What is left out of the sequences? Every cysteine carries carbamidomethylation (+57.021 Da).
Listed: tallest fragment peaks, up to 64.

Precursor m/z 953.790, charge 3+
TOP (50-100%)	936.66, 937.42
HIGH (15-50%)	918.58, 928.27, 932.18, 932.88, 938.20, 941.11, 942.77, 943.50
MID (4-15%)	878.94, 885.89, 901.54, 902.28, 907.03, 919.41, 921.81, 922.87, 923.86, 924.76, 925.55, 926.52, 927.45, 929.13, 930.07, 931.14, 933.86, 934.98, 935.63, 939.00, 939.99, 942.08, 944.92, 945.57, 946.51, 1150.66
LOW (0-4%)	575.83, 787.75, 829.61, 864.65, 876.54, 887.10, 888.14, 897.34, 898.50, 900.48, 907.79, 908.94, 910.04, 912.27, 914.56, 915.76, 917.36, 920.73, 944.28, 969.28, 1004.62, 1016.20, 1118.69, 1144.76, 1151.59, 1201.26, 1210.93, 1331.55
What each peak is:
928.27,y9
943.50,b8
926.52,b8-NH3
925.55,b8-H2O
927.45,b8-NH3 M+1
929.13,y9 M+1
1201.26,b21++
ID: [+43.0058]-VTNDARENEMDENLEQVSGIIGNLR
How sure: 25%
Precursor neutral mass: 2858.348 Da

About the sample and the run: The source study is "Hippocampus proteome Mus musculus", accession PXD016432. The sample was taken from Mus musculus. Digestion enzyme: trypsin. Data were collected with CID fragmentation on Orbitrap Fusion ETD. Fragment m/z values are accurate only to about 0.5.